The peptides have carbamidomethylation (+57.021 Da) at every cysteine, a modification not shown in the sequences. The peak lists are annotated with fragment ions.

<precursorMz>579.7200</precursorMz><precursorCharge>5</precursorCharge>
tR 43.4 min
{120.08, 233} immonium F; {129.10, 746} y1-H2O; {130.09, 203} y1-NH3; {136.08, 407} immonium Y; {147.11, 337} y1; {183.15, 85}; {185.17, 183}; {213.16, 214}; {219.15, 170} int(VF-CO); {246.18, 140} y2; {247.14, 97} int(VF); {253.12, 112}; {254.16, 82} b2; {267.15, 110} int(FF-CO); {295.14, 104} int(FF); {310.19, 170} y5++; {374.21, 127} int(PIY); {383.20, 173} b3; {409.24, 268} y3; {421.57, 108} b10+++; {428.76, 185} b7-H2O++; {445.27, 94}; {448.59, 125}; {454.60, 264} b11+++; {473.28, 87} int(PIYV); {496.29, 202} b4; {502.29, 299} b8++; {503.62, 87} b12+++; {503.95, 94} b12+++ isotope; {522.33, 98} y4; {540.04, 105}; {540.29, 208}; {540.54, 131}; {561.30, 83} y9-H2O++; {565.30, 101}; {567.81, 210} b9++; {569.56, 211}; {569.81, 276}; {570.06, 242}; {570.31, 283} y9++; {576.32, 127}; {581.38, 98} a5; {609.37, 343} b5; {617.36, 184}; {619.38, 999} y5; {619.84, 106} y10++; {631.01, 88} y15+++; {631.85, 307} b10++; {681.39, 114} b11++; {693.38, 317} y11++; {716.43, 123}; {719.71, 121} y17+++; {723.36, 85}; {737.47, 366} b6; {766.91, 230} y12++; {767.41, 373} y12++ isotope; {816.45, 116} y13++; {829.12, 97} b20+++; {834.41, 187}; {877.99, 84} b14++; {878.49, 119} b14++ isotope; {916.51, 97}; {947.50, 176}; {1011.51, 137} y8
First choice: RPEILKHEMKVFFVKYNDPIYVK with an M+1 precursor (fairly high, 90%)
Monoisotopic mass: 2892.5724 Da; Matched intensity: 75%; Source protein: AP-1 complex subunit beta-1 (AP1B1, Q10567); Neutral mass: 2893.564 Da (M+1 peak); Order taken from the database: R1-P2, H7-E8, Y16-D18

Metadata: Source species: Homo sapiens. Proteins were subjected to digestion with trypsin. Fragmentation technique: HCD.